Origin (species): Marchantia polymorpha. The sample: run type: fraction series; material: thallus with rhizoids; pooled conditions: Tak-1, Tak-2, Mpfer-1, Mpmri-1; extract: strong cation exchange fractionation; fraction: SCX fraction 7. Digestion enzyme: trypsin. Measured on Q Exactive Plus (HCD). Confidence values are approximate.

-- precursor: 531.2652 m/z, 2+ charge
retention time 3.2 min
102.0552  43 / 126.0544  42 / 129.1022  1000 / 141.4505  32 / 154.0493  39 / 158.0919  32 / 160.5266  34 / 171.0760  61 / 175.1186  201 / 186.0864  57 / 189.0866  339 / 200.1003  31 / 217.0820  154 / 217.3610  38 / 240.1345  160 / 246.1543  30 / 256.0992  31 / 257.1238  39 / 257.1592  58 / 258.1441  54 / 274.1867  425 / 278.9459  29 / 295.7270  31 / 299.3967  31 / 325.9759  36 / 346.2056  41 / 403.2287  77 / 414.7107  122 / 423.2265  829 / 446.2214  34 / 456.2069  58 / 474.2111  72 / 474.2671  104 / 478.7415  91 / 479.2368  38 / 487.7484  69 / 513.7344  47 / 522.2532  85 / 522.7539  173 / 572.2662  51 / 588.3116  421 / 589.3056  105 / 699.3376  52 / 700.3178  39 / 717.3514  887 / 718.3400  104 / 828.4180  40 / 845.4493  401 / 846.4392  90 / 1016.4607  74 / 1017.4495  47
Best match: SEKENAEVR
Assignment confidence: 99%
Lower-ranked matches: nothing close
Modified residues: none | Precursor mass error: +0.9 ppm | Share of listed intensity explained: 70% | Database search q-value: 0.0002 | Residues whose order the peaks leave open: none
Marked peaks:
m/z 175.1186: y1
m/z 274.1867: y2
m/z 403.2287: y3
m/z 474.2671: y4
m/z 588.3116: y5
m/z 717.3514: y6
m/z 845.4493: y7
m/z 423.2265: y7²⁺
m/z 487.7484: y8²⁺
m/z 217.0820: b2
m/z 158.0919: y1-NH3
m/z 257.1592: y2-NH3
m/z 699.3376: y6-H2O
m/z 700.3178: y6-NH3
m/z 828.4180: y7-NH3
m/z 414.7107: y7-NH3²⁺
m/z 478.7415: y8-H2O²⁺
m/z 479.2368: y8-NH3²⁺
m/z 456.2069: b4-H2O
m/z 189.0866: a2
m/z 522.2532: parent-H2O²⁺
m/z 522.7539: parent-NH3²⁺
m/z 186.0864: internal-NA
m/z 240.1345: internal-EK-H2O
m/z 258.1441: internal-EK
m/z 102.0552: Imm-E